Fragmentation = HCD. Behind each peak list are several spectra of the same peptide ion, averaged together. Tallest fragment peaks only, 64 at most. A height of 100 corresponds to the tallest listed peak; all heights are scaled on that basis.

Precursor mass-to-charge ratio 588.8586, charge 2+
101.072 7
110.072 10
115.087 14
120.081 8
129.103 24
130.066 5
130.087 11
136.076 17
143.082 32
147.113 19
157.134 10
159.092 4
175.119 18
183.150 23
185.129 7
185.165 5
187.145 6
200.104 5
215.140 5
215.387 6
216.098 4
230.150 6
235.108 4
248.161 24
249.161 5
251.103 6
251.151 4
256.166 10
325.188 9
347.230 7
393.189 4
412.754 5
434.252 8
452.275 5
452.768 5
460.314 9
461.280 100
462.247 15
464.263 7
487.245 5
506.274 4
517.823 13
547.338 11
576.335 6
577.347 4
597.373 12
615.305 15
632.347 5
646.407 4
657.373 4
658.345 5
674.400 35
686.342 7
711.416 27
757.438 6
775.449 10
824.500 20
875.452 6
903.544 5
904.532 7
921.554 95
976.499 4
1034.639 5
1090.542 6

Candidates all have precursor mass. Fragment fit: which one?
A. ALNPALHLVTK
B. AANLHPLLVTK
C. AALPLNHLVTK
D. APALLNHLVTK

The answer is C, AALPLNHLVTK. Totals of matched b and y ions: 6 for A, 7 for B, 14 for C and 8 for D.

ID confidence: almost certain
Peak assignments:
461.280 → y_8++
921.554 → y_8
674.400 → internal-PLNHLV
143.082 → b_2
711.416 → y_6
248.161 → y_2
129.103 → y_1-H2O
824.500 → y_7
147.113 → y_1
462.247 → internal-PLNH
115.087 → a_2
517.823 → y_9++
597.373 → y_5
130.087 → y_1-NH3
256.166 → b_3
157.134 → internal-AL-CO
110.072 → imm(H)
325.188 → internal-PLN
460.314 → y_4
464.263 → internal-NHLV
185.129 → internal-AL
347.230 → y_3
904.532 → y_8-NH3
230.150 → y_2-H2O
903.544 → y_8-H2O
412.754 → y_7++
452.275 → y_8-H2O++
452.768 → y_8-NH3++
249.161 → y_2 iso1
1034.639 → y_9
251.151 → internal-HL